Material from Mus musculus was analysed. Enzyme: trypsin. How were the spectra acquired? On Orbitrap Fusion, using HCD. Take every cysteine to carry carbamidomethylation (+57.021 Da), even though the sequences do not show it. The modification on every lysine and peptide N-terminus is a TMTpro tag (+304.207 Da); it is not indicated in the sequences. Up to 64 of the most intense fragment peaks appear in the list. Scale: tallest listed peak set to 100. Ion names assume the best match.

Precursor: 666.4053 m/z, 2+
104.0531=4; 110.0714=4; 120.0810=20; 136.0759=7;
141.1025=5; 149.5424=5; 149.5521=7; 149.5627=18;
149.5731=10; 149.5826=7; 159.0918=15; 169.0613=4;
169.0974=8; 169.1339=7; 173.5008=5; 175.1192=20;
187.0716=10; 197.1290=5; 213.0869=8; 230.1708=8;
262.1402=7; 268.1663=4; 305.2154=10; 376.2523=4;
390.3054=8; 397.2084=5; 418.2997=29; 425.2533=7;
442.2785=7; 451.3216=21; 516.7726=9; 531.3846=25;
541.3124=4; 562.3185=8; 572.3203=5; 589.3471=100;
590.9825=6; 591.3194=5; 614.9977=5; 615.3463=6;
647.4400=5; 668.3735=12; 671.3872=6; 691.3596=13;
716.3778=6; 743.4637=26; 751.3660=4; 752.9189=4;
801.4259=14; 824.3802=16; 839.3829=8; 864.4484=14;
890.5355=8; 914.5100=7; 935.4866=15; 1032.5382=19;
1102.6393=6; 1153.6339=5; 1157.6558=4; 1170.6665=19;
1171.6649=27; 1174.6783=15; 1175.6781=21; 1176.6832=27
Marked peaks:
175.1192 y1 +R
442.2785 y4 +PVA
589.3471 y5 +F
801.4259 y7 +PD
914.5100 y8 +I
418.2997 b1 +L
531.3846 b2 +I
743.4637 b4 +PD
890.5355 b5 +F
425.2533 y4-NH3
572.3203 y5-NH3
390.3054 a1
268.1663 int PVA
120.0810 imm(F)
305.2154 whole tag
Sequence: LIPDFPVAR [secure, 99%]
Modified residues: only the fixed ones
Monoisotopic mass: 1330.7934 Da
Precursor error: +2.0 ppm
Share of listed intensity explained: 38%
Precursor neutral mass: 1330.796 Da